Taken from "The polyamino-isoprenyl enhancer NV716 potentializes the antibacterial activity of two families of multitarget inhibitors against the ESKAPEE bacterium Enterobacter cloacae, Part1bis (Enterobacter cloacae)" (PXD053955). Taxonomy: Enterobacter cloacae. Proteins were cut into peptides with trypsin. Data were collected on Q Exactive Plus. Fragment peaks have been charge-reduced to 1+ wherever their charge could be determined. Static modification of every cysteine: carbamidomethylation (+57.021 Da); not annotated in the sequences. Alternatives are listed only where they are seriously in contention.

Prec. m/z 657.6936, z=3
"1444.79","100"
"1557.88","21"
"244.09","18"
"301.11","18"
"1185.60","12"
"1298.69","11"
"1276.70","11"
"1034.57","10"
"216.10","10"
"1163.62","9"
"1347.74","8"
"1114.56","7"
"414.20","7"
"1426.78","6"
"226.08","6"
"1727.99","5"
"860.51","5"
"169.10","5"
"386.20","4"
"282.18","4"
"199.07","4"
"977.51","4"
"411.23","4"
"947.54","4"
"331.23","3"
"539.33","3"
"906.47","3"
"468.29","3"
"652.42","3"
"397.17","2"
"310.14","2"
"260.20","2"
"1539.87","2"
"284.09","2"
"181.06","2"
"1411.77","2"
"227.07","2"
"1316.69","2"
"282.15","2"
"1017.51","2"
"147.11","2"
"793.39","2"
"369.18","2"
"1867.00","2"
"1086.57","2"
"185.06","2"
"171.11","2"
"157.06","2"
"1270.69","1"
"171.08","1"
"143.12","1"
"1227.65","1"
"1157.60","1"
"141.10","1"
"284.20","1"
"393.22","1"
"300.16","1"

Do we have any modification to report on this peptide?
No, there is none to report.

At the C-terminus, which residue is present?
Lysine (K)

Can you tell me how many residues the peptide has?
19 residues in total.

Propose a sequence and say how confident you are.
NEGIIPALESSHALAHALK
Certainty: secure, 99%
Alternative assignments: none close

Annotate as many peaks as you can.
1444.79 (y14) | 1557.88 (y15) | 244.09 (b2) | 301.11 (b3) | 1276.70 (y12) | 1034.57 (y10) | 216.10 (a2) | 1163.62 (y11) | 1347.74 (y13) | 414.20 (b4) | 1426.78 (y14-H2O) | 226.08 (b2-H2O) | 1727.99 (y17) | 860.51 (y8) | 169.10 (internal PA) | 386.20 (a4) | 282.18 (internal IPA) | 411.23 (internal PALE) | 947.54 (y9) | 331.23 (y3) | 539.33 (y5) | 468.29 (y4) | 652.42 (y6) | 397.17 (b4-NH3) | 260.20 (y2) | 1539.87 (y15-H2O) | 284.09 (b3-NH3) | 227.07 (b2-NH3) | 282.15 (internal EGI-H2O) | 147.11 (y1) | 171.11 (internal GI) | 143.12 (internal GI-CO) | 141.10 (internal PA-CO) | 284.20 (internal GII) | 393.22 (internal HALA) | 300.16 (internal EGI)

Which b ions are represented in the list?
b2, b3 and b4.

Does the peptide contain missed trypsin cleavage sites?
Zero missed sites.

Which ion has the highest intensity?
m/z 1444.79 is due to y14, that is, the last 14 residues (PALESSHALAHALK), charge 1+.